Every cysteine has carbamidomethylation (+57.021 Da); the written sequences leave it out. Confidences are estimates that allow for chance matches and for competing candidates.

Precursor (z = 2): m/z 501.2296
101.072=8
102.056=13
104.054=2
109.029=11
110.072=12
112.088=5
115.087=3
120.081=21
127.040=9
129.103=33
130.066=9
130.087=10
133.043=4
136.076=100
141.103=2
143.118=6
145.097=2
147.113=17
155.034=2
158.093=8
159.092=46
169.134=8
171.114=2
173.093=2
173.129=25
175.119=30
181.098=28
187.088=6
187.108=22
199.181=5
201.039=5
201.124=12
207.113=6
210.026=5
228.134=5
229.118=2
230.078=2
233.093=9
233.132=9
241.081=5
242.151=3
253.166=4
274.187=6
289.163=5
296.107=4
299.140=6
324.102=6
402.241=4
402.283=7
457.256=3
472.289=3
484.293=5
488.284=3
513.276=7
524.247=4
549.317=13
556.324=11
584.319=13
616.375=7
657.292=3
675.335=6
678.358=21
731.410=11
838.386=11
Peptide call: YCEFINR (prob. 99%)
Modifications: only the fixed ones
Elemental formula: C44H64N12O13S
Theoretical neutral mass: 1000.4437 Da
Matched intensity: 36%
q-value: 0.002
Species: Homo sapiens
Neutral mass: 1000.445 Da
Fragment ions: 102.056 (imm. E), 112.088 (imm. R-17), 120.081 (imm. F), 133.043 (imm. C(cam)), 136.076 (imm. Y), 158.093 (y1-17), 175.119 (y1), 289.163 (y2), 296.107 (a2), 324.102 (b2), 549.317 (y4), 678.358 (y5), 838.386 (y6)

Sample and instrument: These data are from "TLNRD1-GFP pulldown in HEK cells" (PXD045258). The sample was sourced from Homo sapiens. Sample details: strain: HEK293T; material: cell lysate; genotype: transient expression of GFP; treatment: GFP bait (control); medium: DMEM with 10% fetal bovine serum; extract: GFP-Trap pulldown. Digested with trypsin. The fragmentation method was HCD, and the measurements were made on Orbitrap Fusion Lumos.